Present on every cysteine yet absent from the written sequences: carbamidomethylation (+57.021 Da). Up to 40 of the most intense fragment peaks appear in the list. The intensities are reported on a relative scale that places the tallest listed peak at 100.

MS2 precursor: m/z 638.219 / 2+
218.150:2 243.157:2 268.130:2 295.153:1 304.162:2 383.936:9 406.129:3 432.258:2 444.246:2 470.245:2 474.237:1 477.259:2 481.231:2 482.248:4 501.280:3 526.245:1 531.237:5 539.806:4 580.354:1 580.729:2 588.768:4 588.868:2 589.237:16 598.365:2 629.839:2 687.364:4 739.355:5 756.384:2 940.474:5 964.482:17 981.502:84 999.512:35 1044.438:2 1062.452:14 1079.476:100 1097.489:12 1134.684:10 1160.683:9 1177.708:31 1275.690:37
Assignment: S[Phospho]RS[Phospho]WS[Phospho]KER
Confidence: probable, 85%
Mods: phosphorylation on S1, phosphorylation on S3 and phosphorylation on S5 | Theoretical neutral mass: 1274.4247 Da | Intensity explained: 6% | Bond coverage: 2 of 7 | From protein: RNA-binding protein 26 (RBM26, Q5T8P6) | Taxon: Homo sapiens | Measured neutral mass: 1274.423 Da | Order taken from the database: S1-S5, E7-R8
Peak labels: y2+ = 304.162, y3+ = 432.258, y4-H3PO4+ = 501.280, y5-H3PO4+ = 687.364, prec-H3PO4++ = 589.237

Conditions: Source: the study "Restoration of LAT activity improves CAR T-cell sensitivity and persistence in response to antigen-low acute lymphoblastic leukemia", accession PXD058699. Organism of origin: Homo sapiens. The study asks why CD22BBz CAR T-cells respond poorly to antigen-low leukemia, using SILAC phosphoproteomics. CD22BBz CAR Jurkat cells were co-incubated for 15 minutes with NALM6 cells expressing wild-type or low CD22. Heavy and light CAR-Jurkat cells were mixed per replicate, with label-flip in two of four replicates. The sample was digested using trypsin. The experiment used Q Exactive HF-X as its mass spectrometer. Note that fragments of known charge are reported as if singly charged.